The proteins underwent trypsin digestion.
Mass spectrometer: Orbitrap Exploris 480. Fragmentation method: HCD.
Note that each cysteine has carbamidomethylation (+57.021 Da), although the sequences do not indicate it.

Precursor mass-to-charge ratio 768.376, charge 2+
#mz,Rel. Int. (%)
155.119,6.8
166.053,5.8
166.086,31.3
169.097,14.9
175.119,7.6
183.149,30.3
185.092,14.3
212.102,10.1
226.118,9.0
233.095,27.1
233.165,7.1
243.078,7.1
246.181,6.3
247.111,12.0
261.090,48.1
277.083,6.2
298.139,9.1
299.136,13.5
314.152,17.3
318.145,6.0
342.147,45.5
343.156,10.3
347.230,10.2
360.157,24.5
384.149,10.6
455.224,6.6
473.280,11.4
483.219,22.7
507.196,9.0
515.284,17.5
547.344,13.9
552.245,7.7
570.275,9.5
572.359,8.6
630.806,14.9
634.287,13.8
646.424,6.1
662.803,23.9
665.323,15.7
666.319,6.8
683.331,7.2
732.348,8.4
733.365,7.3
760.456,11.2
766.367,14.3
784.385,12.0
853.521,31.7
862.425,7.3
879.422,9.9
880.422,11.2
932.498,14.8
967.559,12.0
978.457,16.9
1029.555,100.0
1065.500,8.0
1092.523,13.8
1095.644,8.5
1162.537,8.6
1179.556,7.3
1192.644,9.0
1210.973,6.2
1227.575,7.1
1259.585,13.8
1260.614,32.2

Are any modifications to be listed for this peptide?
Yes. To be listed: oxidation on M4.

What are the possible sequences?
EMVM[Oxidation]PGDNVSITVK [secure]

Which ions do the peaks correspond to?
233.095,a2
243.078,b2-H2O
246.181,y2
261.090,b2
342.147,b3-H2O
347.230,y3
360.157,b3
384.149,int. PGDN
483.219,int. PGDNV
507.196,b4
515.284,y10^2+
547.344,y5
646.424,y6
760.456,y7
932.498,y9
1029.555,y10